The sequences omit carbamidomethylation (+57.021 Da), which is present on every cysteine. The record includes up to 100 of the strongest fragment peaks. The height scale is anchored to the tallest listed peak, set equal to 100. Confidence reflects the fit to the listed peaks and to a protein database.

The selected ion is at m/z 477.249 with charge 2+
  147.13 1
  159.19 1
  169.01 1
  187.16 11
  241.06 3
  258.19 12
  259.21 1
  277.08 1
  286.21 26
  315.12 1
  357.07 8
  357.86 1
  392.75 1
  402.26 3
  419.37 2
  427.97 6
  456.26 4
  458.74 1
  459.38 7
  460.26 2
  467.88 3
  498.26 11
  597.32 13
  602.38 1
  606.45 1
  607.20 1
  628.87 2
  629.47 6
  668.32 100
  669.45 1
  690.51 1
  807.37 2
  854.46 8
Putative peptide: VWAVGYMK (99%)
Calculated mass: 952.4841 Da
Share of listed intensity explained: 79%
Backbone bonds with an ion: 5 of 7
Peak annotations: y1 (147.13), a2 (258.19), b2 (286.21), b3 (357.07), y7 2+ (427.97), b4 (456.26), y4 (498.26), y5 (597.32), y6 (668.32), y6 isotope (669.45), b7 (807.37), y7 (854.46)

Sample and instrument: Organism(s): Oryza sativa. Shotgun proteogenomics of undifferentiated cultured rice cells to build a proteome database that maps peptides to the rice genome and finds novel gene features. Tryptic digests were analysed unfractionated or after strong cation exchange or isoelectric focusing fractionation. Experimental condition: material: undifferentiated cultured cells; extract: tryptic digest. Protease: trypsin. These spectra were measured on LTQ Orbitrap. Fragments were measured at unit resolution, so match them within 0.5 m/z.